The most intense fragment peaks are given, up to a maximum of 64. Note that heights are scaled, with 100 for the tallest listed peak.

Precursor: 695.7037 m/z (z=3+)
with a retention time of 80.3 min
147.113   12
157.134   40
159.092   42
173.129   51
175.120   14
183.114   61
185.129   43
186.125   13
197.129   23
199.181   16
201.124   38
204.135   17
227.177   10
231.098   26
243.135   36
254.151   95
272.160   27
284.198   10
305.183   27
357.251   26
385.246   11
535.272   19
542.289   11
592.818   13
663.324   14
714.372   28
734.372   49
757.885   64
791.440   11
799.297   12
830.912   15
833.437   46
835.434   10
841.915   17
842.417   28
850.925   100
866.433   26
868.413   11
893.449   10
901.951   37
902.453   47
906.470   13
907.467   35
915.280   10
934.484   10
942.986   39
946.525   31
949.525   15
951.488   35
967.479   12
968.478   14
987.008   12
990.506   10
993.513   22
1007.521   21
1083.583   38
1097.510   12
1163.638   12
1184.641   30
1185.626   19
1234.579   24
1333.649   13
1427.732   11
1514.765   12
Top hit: VTAIWSGWTHLVAQTETGK
Probability: 99%
Molecular formula: C95H145N25O28
Calculated monoisotopic mass: 2084.0691 Da
Precursor error: +9.7 ppm
Explained intensity: 68%
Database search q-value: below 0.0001
Protein's organism: Homo sapiens
Order not fixed by the main ion series: G7-W8, A13-Q14, T15-E16
Fragment matches:
147.113 y1
204.135 y2
305.183 y3
535.272 y5
734.372 y7
833.437 y8
946.525 y9
1083.583 y10
542.289 y10++
1184.641 y11
592.818 y11++
1427.732 y13
714.372 y13++
1514.765 y14
757.885 y14++
850.925 y15++
907.467 y16++
942.986 y17++
993.513 y18++
201.124 b2
272.160 b3
385.246 b4
186.125 y2-H2O
841.915 y15-H2O++
842.417 y15-NH3++
183.114 b2-H2O
254.151 b3-H2O
173.129 a2
357.251 a4
157.134 int AI-CO
185.129 int AI
231.098 int TE
284.198 int LVA
159.092 imm. W

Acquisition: The material is from Homo sapiens. Recorded for this sample: strain: HEK293T; material: cells; genotype: overexpression of Flag-tagged human RIPK1; treatment: anti-Flag pull-down of Flag-RIPK1; extract: anti-Flag immunoprecipitate, in-gel tryptic digest. Digestion of the proteins employed trypsin. For these measurements the instrument was Orbitrap Fusion and fragmentation was done by HCD.